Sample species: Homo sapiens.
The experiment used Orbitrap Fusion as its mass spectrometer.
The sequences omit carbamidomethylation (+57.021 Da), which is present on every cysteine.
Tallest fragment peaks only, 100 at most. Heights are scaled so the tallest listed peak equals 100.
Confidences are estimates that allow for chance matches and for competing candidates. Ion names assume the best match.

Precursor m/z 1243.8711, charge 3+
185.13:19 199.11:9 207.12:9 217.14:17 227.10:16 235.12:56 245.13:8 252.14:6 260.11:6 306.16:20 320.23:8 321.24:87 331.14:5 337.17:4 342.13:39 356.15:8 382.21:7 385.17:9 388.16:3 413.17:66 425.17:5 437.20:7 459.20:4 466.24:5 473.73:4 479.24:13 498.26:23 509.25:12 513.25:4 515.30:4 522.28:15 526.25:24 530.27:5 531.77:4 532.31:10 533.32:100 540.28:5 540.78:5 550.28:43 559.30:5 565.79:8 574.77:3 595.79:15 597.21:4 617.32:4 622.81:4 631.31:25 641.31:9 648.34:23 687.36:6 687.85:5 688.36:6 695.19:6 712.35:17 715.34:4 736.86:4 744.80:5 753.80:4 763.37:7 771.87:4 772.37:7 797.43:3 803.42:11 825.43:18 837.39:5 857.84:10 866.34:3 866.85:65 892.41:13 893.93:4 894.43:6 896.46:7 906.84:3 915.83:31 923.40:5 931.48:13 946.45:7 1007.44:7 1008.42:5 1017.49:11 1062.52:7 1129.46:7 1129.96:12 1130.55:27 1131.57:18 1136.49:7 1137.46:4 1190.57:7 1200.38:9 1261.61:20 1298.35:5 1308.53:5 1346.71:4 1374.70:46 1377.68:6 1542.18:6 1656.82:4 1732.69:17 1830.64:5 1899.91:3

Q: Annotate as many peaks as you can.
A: 185.13 y1, 321.24 y2, 533.32 y4, 648.34 y5, 763.37 y6, 892.41 y7, 1007.44 y8, 1136.49 y9, 1308.53 y11, 915.83 y15 2+, 245.13 b2, 479.24 b4, 550.28 b5, 803.42 b8, 931.48 b9, 466.24 b9 2+, 1062.52 b10, 531.77 b10 2+, 1190.57 b11, 595.79 b11 2+, 1261.61 b12, 631.31 b12 2+, 1374.70 b13, 687.85 b13 2+, 893.93 b17 2+, 515.30 y4-H2O, 753.80 y13-H3PO4 2+, 1732.69 y15-H3PO4, 866.85 y15-H3PO4 2+, 906.84 y15-H2O 2+, 923.40 y16-H3PO4 2+, 1129.46 y20-H3PO4 2+, 622.81 b12-NH3 2+, 217.14 a2, 522.28 a5, 1346.71 a13, 199.11 internal PE-CO, 207.12 internal PH-CO, 227.10 internal PE, 235.12 internal PH, 252.14 internal DK[Label:13C(6)15N(2)], 260.11 internal QM, 306.16 internal PHA, 331.14 internal MQA, 342.13 internal PED, 356.15 internal PEE, 382.21 internal PGVQ, 388.16 internal QMQ, 413.17 internal PEDA, 459.20 internal QMQA, 513.25 internal PGVQM, 526.25 internal PEDAI, 559.30 internal PHAPGV, 641.31 internal PGVQMQ, 695.19 internal PEES[Phospho]GD, 688.36 b13 2+ 13C, 894.43 b17 2+ 13C, 1129.96 y20-H3PO4 2+ 13C

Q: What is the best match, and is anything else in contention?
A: MLPHAPGVQMQAIPEDAIPEES[Phospho]GDEDEDDPDK[Label:13C(6)15N(2)]R[Label:13C(6)15N(4)], 99%